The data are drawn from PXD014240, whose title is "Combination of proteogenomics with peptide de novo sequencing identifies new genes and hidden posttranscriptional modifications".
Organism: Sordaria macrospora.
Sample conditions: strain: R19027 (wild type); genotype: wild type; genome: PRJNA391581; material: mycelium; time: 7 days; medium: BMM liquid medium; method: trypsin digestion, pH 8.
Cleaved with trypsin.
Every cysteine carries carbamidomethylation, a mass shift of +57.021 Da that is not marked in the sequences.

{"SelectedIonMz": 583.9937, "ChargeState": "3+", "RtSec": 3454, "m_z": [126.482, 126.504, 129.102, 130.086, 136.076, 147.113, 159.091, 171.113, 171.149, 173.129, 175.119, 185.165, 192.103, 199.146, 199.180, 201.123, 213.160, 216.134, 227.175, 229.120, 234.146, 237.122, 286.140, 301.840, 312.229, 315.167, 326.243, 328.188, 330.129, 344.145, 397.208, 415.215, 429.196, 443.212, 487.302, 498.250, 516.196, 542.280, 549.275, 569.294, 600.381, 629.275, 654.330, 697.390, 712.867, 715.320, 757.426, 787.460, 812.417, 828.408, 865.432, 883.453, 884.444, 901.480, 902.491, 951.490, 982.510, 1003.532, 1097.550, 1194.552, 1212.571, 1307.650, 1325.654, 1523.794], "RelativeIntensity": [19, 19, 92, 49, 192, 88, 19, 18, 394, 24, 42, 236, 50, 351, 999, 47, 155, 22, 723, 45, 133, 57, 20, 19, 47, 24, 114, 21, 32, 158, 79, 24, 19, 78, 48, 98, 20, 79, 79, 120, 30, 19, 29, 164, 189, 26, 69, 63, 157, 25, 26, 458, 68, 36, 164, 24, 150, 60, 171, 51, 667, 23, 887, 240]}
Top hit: LLVVLDDVADKATYSK
Match confidence: confident, 99%
Modified residues: none
Calculated mass: 1748.9560 Da
Mass error: +1.9 ppm
Share of listed intensity explained: 88%
Backbone bonds with an ion: 14 of 15
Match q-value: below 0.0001
Protein: Dolichyl-diphosphooligosaccharide--protein glycosyltransferase subunit WBP1 (SMACR_01348, A0A8S8ZQY6)
Protein positions: 26-41
Neutral mass: 1748.959 Da
Labelled peaks: [(199.18, "a2"), (1325.65, "y12"), (227.18, "b2"), (1212.57, "y11"), (883.45, "y8"), (171.15, "int. VV-CO"), (199.15, "int. VV"), (1523.79, "y14"), (185.17, "int. LV-CO"), (136.08, "imm. Y"), (712.87, "y13 2+"), (1097.55, "y10"), (697.39, "y6"), (344.15, "int. LDD"), (812.42, "y7"), (213.16, "int. LV"), (982.51, "y9"), (234.15, "y2"), (569.29, "y5"), (326.24, "b3"), (498.25, "y4"), (129.10, "y1-H2O"), (147.11, "y1"), (397.21, "y3"), (549.28, "y10 2+"), (443.21, "int. VLDD"), (1194.55, "y11-H2O"), (130.09, "y1-NH3"), (201.12, "int. LD-CO"), (312.23, "int. LVV"), (229.12, "int. LD"), (330.13, "int. DDV"), (654.33, "y12-H2O 2+"), (865.43, "y8-H2O"), (315.17, "int. ADK"), (1307.65, "y12-H2O"), (216.13, "y2-H2O"), (328.19, "int. VLD"), (286.14, "int. DVA"), (171.11, "int. VA")]